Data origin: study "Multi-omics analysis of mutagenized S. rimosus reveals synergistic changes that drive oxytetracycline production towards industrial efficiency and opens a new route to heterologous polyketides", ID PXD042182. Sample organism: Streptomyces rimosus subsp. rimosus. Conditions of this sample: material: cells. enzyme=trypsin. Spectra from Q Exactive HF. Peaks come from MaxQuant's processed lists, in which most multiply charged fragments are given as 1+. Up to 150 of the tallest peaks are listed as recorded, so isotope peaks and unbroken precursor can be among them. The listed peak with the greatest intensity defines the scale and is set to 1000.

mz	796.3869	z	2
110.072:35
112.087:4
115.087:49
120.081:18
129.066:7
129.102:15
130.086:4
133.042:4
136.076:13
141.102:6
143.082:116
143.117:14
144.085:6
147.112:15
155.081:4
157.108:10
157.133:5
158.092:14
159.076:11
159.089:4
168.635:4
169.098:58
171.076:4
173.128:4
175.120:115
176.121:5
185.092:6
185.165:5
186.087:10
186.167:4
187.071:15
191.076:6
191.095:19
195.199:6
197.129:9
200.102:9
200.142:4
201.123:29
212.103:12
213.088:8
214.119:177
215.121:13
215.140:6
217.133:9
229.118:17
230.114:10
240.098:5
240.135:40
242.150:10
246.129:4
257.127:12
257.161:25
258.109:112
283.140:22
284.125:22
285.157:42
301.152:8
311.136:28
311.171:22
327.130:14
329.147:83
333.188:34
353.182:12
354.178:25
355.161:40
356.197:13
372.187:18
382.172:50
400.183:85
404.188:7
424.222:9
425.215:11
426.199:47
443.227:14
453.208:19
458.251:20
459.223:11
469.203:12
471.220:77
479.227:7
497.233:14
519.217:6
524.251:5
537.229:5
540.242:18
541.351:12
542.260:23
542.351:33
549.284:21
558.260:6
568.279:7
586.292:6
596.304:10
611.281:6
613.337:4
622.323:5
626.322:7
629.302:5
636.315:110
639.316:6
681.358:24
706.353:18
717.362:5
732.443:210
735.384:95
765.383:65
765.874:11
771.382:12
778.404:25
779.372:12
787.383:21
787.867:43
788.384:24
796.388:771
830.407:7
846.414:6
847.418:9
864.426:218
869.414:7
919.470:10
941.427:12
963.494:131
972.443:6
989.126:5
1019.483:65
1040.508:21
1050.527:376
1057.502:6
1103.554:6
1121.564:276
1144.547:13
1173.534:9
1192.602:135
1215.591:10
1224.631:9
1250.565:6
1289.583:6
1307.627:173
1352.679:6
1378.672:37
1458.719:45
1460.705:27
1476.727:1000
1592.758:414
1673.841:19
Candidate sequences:
* AAAADAASVEVSC[Carbamidomethyl]TLR 99%
PTMs: carbamidomethylation on C13; Molecular formula: C64H110N20O25S; Calculated mass: 1590.7672 Da; Intensity explained: 54%; Bonds covered: 12 of 15; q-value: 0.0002; Order taken from the database: C13-L15
Marked peaks: prec²⁺ = 796.388, y9 = 1050.527, y10 = 1121.564, y7 = 864.426, b3 = 214.119, y12 = 1307.627, y11 = 1192.602, y8 = 963.494, b2 = 143.082, y1 = 175.120, internal-AAD = 258.109, y5 = 636.315, y6 = 735.384, b5 = 400.183, internal-AAAD = 329.147, b6 = 471.220, b5-H2O = 382.172, a2 = 115.087, b4 = 285.157, y13 = 1378.672, internal-VE-CO = 201.123, a4 = 257.161, b7 = 542.260, y4 = 549.284, prec-H2O²⁺ = 787.383, b6-H2O = 453.208, a5 = 372.187, internal-VE = 229.118, internal-AD = 187.071, y1-NH3 = 158.092, a6 = 443.227, b3 isotope = 215.121, internal-AAS-H2O = 212.103, internal-AS = 159.076, internal-AAS = 230.114, y1-H2O = 157.108, internal-TL-H2O = 197.129, b8-H2O = 611.281, internal-TL = 215.140, b2 isotope = 144.085, y7-H2O = 846.414, y10-H2O = 1103.554, b7-H2O = 524.251, y1 isotope = 176.121, imm(R-NH3) = 112.087, imm(C(cam)) = 133.042